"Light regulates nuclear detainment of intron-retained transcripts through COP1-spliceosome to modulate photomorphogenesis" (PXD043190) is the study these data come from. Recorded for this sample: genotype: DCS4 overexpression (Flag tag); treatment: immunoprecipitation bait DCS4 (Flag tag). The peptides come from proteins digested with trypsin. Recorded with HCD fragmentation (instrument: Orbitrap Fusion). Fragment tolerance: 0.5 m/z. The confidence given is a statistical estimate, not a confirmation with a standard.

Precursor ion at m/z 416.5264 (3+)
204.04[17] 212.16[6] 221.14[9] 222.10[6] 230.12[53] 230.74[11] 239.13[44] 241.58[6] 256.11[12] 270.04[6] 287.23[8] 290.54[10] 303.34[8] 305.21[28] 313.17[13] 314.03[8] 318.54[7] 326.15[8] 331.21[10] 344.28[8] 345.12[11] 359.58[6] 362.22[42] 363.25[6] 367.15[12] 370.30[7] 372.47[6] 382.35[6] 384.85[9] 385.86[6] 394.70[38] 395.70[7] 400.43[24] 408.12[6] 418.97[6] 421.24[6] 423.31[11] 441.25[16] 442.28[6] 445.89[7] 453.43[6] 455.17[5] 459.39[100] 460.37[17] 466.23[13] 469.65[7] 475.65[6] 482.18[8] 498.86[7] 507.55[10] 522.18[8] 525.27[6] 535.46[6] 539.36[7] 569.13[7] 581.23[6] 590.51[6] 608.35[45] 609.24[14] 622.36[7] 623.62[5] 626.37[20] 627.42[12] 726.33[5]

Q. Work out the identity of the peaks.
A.
204.04: y(2)
305.21: y(3)
362.22: y(4)
459.39: y(5)
230.12: y(5)^2
622.36: y(6)
239.13: b(2)
367.15: b(3)
482.18: b(4)
539.36: b(5)
626.37: b(6)
287.23: y(3)-18
221.14: b(2)-18
522.18: b(5)-17
441.25: y(9)^2 or y(5)-18
363.25: y(4) isotope
460.37: y(5) isotope

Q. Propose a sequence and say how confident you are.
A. THQDGSYPGTGK (very strong, 99%)

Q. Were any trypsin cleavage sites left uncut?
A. Missed sites: 0.

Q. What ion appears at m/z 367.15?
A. mz=367.15; ion=b(3); description=the first 3 residues (THQ), charge 1+